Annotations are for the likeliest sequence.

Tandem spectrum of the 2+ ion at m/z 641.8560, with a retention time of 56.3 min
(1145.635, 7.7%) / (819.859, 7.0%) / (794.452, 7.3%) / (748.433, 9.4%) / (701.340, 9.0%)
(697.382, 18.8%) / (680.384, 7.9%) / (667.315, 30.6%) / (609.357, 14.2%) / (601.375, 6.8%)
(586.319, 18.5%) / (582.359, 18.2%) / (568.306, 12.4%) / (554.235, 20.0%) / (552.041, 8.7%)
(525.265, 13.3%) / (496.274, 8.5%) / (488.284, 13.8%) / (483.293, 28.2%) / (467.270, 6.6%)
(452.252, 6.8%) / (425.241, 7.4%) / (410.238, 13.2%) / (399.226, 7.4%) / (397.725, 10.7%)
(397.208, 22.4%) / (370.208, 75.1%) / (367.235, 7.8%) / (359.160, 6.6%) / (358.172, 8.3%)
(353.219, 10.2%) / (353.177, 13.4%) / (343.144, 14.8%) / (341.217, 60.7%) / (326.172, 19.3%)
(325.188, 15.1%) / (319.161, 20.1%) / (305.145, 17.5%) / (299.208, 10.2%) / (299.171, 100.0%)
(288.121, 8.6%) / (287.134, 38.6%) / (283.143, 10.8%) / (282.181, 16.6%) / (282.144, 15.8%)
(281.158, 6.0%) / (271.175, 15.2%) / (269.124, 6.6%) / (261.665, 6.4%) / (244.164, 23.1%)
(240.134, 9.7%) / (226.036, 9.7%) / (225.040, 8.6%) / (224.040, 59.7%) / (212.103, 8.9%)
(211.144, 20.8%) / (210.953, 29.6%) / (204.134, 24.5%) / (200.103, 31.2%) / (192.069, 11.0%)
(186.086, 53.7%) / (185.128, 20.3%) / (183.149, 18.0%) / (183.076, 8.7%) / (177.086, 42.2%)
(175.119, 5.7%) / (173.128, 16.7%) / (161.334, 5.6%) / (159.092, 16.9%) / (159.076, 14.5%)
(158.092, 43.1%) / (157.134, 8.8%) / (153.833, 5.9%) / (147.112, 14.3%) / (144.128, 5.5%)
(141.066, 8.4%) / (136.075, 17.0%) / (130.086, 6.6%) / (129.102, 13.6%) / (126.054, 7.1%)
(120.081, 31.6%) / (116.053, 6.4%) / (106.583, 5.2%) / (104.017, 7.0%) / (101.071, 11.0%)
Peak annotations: 177.086 y2, 305.145 y3, 586.319 y6, 701.340 y7, 186.086 b2, 299.171 b3, 370.208 b4, 483.293 b5, 582.359 b6, 697.382 b7, 159.076 y2-H2O, 287.134 y3-H2O, 288.121 y3-NH3, 358.172 y4-H2O, 359.160 y4-NH3, 568.306 y6-H2O, 281.158 b3-H2O, 282.144 b3-NH3, 353.177 b4-NH3, 158.092 a2, 271.175 a3, 282.181 internal-PLA, 326.172 internal-DPL, 397.208 internal-DPLA, 399.226 internal-ALVD, 410.238 internal-PLAQ, 425.241 internal-LVDP, 101.071 Imm-Q
Potential peptides:
1. NALALVDPLAQSA (0.99)
Calculated mass: 1281.6929 Da
Bonds covered: 8 of 12

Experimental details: Enzyme: trypsin. Instrument for these spectra: Q Exactive HF.